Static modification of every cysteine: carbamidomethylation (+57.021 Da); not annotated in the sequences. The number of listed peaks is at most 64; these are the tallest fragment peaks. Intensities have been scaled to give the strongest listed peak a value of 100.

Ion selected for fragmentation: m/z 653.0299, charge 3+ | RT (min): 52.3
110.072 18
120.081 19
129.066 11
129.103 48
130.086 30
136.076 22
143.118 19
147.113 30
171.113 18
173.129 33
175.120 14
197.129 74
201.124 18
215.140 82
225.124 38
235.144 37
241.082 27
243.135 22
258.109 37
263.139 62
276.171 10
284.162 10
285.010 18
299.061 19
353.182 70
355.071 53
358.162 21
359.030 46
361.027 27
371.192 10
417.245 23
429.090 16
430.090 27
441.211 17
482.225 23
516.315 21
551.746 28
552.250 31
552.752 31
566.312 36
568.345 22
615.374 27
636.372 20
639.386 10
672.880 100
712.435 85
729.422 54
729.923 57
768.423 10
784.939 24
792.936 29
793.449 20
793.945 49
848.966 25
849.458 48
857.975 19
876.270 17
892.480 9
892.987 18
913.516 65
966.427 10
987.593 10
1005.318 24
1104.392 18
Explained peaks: {"y1+ +K": 147.113, "y4+ +AAQ": 417.245, "y5+ +V": 516.315, "y7+ +PV": 712.435, "y9+ +FK": 987.593, "y12++ +N[+0.9840]EL": 672.880, "y13++ +L": 729.422, "y14++ +E": 793.945, "y15++ +Q": 857.975, "b2+ +EL": 243.135, "b3+ +Q": 371.192, "y1-H2O+": 129.103, "y1-NH3+": 130.086, "y14-H2O++": 784.939, "y15-H2O++": 848.966, "y15-NH3++": 849.458, "b2-H2O+": 225.124, "b3-H2O+": 353.182, "b4-H2O+": 482.225, "a2+": 215.140, "int(VA-CO)": 143.118, "int(VA)": 171.113, "int(PV)": 197.129, "int(QE)": 258.109, "int(FK)": 276.171, "int(ELN[+0.9840])": 358.162, "imm F": 120.081, "y13++ isotope": 729.923}
Peptide call: ELQELN[+0.9840]ELFKPVVAAQK [very strong, 99%]
Calculated mass: 1956.0568 Da
Precursor error: +5.7 ppm
Share of listed intensity explained: 54%
Bond coverage: 9 of 16
Protein: Zinc finger CCCH domain-containing protein 15 (ZC3H15, Q8WU90)
Residues: 77-93
Measured neutral mass: 1956.068 Da
Order not fixed by the main ion series: E1-L2, N6-L8, F9-K10, P11-V12, A14-Q16

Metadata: The sample was sourced from Homo sapiens. Digested with trypsin. These are HCD spectra.